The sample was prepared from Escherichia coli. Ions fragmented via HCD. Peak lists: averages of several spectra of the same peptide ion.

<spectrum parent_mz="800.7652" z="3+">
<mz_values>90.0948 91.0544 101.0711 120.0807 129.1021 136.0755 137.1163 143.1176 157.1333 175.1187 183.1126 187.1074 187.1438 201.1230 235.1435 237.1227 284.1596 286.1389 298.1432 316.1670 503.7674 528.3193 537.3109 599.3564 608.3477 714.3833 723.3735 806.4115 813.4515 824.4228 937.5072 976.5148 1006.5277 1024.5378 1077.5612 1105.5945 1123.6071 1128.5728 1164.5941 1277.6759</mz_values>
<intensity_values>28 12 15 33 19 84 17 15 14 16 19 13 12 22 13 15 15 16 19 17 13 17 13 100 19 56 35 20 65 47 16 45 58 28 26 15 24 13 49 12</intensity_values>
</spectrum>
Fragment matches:
y5 599.36
imm Y 136.08
y7 813.45
b10-H2O 1006.53
y6 714.38
y10 1164.59
b8 824.42
y8 976.51
b7 723.37
b10 1024.54
y9 1077.56
b11 1123.61
IS internal 201.12
b8-H2O 806.41
IS-H2O internal 183.11
b6 608.35
y4 528.32
y2 316.17
VDA internal 286.14
b9 937.51
b11-H2O 1105.59
SV internal 187.11
b10-H2O²⁺ 503.77
b5 537.31
y11 1277.68
Leading candidate: K(+8)GETLADTISVISTYVDAIVMR(+10)
Probability: 0.99
Lower-ranked matches: nothing close
Formula: C92[13C]12H176N20[15N]6O35S
Monoisotopic mass: 2399.2737 Da
Share of listed intensity explained: 76%
Backbone bonds with an ion: 15 of 21
Protein: Aspartate carbamoyltransferase catalytic subunit (pyrB, P0A786)
Position in protein: 85-106
Organism: Escherichia coli
Order not fixed by the main ion series: K1-L5, I19-V20, M21-R22